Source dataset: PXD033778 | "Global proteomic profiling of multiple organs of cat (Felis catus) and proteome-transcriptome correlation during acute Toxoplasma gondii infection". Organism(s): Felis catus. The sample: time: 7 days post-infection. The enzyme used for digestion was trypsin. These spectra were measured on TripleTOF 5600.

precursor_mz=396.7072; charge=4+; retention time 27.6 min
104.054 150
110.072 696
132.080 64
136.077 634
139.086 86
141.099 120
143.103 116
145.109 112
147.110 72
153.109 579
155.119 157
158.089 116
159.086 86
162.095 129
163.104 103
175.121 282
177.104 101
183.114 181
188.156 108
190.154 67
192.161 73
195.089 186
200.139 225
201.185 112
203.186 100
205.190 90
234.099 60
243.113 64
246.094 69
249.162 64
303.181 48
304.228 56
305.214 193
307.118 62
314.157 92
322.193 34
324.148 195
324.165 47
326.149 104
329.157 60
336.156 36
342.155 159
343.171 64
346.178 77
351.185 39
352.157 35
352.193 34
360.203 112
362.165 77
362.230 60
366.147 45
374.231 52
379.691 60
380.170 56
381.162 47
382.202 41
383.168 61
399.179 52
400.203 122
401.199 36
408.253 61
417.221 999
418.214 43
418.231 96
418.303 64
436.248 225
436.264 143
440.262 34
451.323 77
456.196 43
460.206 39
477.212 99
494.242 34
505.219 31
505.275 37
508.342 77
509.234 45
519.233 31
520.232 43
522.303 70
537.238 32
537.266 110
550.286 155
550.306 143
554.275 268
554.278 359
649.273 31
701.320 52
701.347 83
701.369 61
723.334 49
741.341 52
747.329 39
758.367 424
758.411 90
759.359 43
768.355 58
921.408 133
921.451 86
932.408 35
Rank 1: (itraq8)-MNLYGFHGGQR (prob. 99%)
Mods: an iTRAQ 8-plex tag on the N-terminus
Elemental formula: C63[13C]7H106N21[15N]O18S
Monoisotopic mass: 1582.7981 Da
Precursor error: +1.0 ppm
Bond coverage: 9 of 10
Source protein: Tenascin XB (TNXB, A0ABI7YZP1)
Observed mass: 1582.800 Da
Peak identities: y4 (417.22), immonium H (110.07), immonium Y (136.08), y7 (758.37), y5 (554.28), y1 (175.12), b1 (436.25), cleaved tag (305.21), internal-GFH (342.16), b2 (550.29), immonium M (104.05), y3 (360.20), y6 (701.35), a2 (522.30), y3-17 (343.17), a1 (408.25), y7^2 (379.69), internal-HGGQ (380.17), y7-17 (741.34), internal-GFHG (399.18), y2 (303.18), internal-YGFH (505.22)